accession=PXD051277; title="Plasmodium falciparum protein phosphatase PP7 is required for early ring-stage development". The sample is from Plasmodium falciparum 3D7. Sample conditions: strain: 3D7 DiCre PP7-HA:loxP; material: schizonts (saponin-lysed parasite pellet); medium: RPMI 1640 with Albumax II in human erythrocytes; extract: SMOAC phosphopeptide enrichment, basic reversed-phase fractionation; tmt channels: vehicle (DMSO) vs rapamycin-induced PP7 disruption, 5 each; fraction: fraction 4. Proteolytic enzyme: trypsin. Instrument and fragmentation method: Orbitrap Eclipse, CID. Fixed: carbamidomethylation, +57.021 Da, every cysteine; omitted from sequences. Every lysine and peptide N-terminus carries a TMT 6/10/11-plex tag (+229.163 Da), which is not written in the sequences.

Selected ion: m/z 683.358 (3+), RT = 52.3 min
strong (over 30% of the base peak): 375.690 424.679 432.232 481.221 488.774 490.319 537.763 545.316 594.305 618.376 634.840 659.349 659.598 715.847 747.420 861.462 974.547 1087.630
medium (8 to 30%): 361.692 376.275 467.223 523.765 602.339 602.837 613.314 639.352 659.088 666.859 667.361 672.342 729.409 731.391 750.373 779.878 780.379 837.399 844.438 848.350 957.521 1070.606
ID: GES[Phospho]QHIILNEQNK (prob. 0.99)
Modifications: phosphorylation on S3
Elemental formula: C79[13C]8H145N22[15N]2O30P
Backbone bonds with an ion: 8 of 12
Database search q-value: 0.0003
Source protein: Nuclear polyadenylated RNA-binding protein NAB2, putative (PF3D7_0623100, C6KT67)
Protein's organism: Plasmodium falciparum
Neutral mass: 2047.052 Da
Peak identities: 376.275 (y1); 490.319 (y2); 618.376 (y3); 747.420 (y4); 861.462 (y5); 974.547 (y6); 1087.630 (y7); 848.350 (b5); 424.679 (b5²⁺); 481.221 (b6²⁺); 537.763 (b7²⁺); 594.305 (b8²⁺); 715.847 (b10²⁺); 779.878 (b11²⁺); 729.409 (y4-H2O); 844.438 (y5-NH3); 957.521 (y6-NH3); 1070.606 (y7-NH3); 613.314 (b4-H3PO4); 750.373 (b5-H3PO4); 375.690 (b5-H3PO4²⁺); 432.232 (b6-H3PO4²⁺); 488.774 (b7-H3PO4²⁺); 545.316 (b8-H3PO4²⁺); 602.339 (b9-H3PO4²⁺); 666.859 (b10-H3PO4²⁺); 602.837 (b9-H3PO4²⁺ iso1); 667.361 (b10-H3PO4²⁺ iso1); 780.379 (b11²⁺ iso1)